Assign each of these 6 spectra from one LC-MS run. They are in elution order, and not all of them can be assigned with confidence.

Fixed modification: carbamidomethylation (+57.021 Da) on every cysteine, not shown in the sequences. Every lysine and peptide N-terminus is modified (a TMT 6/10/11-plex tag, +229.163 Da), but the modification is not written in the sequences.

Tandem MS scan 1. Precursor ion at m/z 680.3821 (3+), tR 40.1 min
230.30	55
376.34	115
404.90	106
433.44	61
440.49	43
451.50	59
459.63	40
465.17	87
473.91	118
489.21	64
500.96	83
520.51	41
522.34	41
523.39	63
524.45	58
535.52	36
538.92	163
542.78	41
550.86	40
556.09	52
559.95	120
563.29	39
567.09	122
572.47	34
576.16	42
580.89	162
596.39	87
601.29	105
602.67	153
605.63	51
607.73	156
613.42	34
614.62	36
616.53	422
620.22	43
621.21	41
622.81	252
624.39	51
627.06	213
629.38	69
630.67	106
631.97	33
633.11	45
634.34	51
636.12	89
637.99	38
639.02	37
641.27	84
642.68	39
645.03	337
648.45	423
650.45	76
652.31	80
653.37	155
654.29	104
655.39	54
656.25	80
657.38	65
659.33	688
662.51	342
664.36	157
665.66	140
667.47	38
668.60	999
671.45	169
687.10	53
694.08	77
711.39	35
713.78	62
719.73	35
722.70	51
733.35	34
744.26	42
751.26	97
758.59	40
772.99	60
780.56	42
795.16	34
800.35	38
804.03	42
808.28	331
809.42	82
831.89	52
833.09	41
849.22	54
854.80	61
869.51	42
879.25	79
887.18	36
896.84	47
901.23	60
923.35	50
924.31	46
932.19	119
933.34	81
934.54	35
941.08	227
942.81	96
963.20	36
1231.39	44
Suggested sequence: unknown

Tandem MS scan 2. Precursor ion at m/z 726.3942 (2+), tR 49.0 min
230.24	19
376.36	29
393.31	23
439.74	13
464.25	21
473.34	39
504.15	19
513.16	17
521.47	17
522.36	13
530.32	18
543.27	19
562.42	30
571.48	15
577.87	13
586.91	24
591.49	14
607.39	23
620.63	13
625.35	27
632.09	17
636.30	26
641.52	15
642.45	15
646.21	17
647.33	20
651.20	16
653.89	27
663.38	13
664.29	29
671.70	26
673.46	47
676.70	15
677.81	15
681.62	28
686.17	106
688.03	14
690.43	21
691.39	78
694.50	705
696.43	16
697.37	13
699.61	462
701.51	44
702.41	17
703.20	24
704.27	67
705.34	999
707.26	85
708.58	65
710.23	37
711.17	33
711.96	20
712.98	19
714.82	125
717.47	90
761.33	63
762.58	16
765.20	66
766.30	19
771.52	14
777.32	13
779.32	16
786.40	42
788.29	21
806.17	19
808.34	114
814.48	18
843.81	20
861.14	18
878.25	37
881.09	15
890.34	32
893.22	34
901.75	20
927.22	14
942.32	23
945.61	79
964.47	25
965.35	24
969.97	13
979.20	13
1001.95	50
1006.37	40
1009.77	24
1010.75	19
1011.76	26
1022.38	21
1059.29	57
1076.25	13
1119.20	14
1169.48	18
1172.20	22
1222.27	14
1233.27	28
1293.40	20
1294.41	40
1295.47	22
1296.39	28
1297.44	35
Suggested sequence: SLSEDEWK [0.50]
Interpreted peaks:
  717.47 parent-H2O(2+)
  691.39 y3
  761.33 b5
  673.46 y3-H2O
  890.34 b6
  562.42 y2
  376.36 y1
  1022.38 y6

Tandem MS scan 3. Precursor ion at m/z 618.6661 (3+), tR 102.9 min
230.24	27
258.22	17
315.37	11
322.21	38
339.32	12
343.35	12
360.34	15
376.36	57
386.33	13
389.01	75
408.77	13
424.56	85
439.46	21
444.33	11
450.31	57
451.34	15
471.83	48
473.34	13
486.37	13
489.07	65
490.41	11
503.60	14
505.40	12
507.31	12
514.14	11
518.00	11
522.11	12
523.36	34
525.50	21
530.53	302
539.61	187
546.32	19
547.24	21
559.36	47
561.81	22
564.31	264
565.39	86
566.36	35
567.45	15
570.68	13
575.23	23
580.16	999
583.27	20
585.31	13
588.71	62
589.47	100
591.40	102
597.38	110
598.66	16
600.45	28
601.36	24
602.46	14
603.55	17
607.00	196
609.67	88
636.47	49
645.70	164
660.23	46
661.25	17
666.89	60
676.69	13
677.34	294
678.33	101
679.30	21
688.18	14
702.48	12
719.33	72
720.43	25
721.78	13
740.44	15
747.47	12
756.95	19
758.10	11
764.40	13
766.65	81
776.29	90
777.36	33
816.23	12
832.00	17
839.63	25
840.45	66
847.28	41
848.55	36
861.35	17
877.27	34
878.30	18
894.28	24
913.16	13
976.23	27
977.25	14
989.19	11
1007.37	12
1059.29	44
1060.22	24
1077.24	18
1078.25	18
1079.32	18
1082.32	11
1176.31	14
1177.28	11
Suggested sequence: YNVLGAETVLNQM[+15.9949]R at M+1 [0.90]
Modifications: oxidation on M13
Explained intensity: 57%
Interpreted peaks:
  580.16 b9-H2O(2+)
  530.53 b8-H2O(2+) or y9-H2O(2+)
  677.34 y5
  564.31 y4
  539.61 y9(2+) or b8(2+)
  645.70 b10(2+)
  678.33 y5 M+1
  776.29 y6 or b5
  565.39 y4 M+1
  766.65 b12(2+)
  719.33 b4
  450.31 y3
  636.47 b10-H2O(2+)
  660.23 y5-NH3
  847.28 b6
  322.21 y2
  877.27 y7
  720.43 b4 M+1
  439.46 y7(2+)
  547.24 y4-NH3
  878.30 y7 M+1
  661.25 y5-NH3 M+1
  451.34 y3 M+1

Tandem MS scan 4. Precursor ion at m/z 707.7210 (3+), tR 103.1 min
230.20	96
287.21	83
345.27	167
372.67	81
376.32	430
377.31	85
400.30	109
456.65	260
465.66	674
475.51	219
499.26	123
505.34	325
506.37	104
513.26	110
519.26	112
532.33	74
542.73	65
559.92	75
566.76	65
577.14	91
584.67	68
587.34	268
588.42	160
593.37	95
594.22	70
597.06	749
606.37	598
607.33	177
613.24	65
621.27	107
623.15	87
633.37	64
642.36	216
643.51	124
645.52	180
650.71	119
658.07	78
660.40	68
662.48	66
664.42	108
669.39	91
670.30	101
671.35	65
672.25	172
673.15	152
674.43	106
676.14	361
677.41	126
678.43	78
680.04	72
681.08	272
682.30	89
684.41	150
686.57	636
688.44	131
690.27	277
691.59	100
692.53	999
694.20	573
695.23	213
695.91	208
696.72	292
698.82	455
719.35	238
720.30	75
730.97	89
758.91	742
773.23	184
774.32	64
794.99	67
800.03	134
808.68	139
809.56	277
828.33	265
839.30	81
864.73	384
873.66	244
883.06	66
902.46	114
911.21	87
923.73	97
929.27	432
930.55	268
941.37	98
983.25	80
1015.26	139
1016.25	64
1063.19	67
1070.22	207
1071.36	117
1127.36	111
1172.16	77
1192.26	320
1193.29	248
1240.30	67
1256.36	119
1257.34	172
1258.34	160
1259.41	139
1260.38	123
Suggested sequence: DTFTPSGQEPILTEK [0.98]
Modifications: only the fixed ones
Mass error: +0.2 ppm
Explained intensity: 31%
Interpreted peaks:
  597.06 b9(2+)
  606.37 y3
  694.20 b4
  929.27 y6
  376.32 y1
  505.34 y2
  1192.26 b9
  1193.29 b9 M+1
  873.66 b14(2+)
  719.35 y4
  695.23 b4 M+1
  773.23 b5-H2O
  645.52 b10(2+)
  607.33 y3 M+1
  345.27 b1
  800.03 b13-H2O(2+)
  506.37 y2 M+1
  593.37 b3
  377.31 y1 M+1
  720.30 y4 M+1
  532.33 b8(2+)
  584.67 y8-H2O(2+)
  613.24 y9-H2O(2+)
  774.32 b5-H2O M+1

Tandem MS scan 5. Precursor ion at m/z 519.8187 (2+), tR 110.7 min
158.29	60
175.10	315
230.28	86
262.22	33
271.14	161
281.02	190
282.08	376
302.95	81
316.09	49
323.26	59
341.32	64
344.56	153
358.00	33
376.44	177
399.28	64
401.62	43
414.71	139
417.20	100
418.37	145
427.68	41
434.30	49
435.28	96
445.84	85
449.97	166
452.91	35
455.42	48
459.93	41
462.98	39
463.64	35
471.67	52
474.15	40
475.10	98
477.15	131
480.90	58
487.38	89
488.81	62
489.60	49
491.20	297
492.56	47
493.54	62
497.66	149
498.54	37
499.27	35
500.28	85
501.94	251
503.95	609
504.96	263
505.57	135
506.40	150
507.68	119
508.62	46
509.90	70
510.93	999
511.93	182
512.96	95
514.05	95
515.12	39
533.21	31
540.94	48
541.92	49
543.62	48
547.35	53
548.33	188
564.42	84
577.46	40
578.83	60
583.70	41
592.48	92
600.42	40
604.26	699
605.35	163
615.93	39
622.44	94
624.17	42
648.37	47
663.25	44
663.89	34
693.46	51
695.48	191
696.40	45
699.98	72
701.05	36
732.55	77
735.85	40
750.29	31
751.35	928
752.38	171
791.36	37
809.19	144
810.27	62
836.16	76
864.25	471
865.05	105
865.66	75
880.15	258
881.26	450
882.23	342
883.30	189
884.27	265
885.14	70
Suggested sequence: no confident match

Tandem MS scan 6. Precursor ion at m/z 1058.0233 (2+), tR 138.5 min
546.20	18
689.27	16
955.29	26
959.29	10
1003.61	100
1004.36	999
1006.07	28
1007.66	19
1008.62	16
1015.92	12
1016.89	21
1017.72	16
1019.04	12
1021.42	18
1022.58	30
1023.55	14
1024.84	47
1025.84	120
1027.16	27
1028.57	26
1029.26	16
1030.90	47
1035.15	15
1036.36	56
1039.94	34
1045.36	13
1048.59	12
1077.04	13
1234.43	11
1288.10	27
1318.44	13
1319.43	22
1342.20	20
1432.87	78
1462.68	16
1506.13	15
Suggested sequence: unassigned

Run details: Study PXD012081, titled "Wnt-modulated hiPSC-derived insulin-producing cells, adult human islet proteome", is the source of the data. The sample material stems from Homo sapiens. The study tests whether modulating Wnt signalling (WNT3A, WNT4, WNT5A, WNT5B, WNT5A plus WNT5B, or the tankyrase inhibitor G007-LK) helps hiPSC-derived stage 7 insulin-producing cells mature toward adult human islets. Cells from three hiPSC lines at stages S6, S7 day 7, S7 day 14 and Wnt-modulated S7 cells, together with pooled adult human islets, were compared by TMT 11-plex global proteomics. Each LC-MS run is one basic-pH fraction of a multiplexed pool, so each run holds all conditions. Sample conditions: run type: fraction series; material: hiPSC-derived pancreatic endocrine cells and adult pancreatic islets (mixed in TMT pool); extract: basic pH reversed-phase peptide fraction. Enzyme used for proteolysis: trypsin. Spectra were acquired by CID fragmentation; the instrument was Orbitrap Fusion. Expect fragment mass errors of up to 0.5 m/z.